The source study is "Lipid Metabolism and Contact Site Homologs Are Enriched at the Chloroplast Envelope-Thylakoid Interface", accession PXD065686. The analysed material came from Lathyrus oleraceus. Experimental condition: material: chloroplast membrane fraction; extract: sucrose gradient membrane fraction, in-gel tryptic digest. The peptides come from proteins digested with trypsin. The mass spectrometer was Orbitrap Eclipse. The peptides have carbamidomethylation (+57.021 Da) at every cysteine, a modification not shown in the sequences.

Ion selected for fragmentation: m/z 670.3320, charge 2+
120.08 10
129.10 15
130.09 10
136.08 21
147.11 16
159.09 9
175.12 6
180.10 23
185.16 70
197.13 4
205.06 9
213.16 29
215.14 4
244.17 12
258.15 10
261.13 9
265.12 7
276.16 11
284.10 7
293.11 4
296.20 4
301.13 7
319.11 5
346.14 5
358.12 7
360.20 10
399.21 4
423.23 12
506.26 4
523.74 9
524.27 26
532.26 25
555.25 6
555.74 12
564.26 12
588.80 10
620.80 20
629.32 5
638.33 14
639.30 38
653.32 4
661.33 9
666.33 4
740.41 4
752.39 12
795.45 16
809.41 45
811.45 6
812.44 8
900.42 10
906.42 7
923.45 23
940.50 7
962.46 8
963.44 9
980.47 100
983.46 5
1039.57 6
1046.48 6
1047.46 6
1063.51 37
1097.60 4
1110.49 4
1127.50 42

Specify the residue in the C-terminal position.
Lysine [K].

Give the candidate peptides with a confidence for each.
VLM[+15.9949]GNGIDTFEK, 0.99

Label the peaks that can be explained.
y1 +K 147.11
y2 +E 276.16
y3 +F 423.23
y4 +T 524.27
y5 +D 639.30
y6 +I 752.39
y7 +G 809.41
y8 +N 923.45
y9 +G 980.47
y10 +M[+15.9949] 1127.50
y10++ 564.26
y11++ +L 620.80
b2 +VL 213.16
b3 +M[+15.9949] 360.20
y1-H2O 129.10
y1-NH3 130.09
y2-H2O 258.15
y4-H2O 506.26
y8-NH3 906.42
y9-H2O 962.46
y9-NH3 963.44
y10-CH4SO 1063.51
y10-NH3 1110.49
y10-CH4SO++ 532.26
y10-H2O++ 555.25
y10-NH3++ 555.74
y11-CH4SO++ 588.80
b3-CH4SO 296.20
b4-H2O 399.21
b9-NH3 900.42
a2 185.16
p-CH4SO++ 638.33
p-H2O++ 661.33
internal M[+15.9949]G 205.06
internal LM[+15.9949] 261.13
internal M[+15.9949]GN 319.11
imm F 120.08

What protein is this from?
DUF1990 domain-containing protein (KIW84_043125, A0A9D5AU14, Pisum sativum), residues 59 to 70.

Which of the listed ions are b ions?
b2 and b3.

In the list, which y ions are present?
y1, y2, y3, y4, y5, y6, y7, y8, y9, y10 and y11.

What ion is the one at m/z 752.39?
At m/z 752.39: y6, corresponding to the last 6 residues (IDTFEK), charge 1+.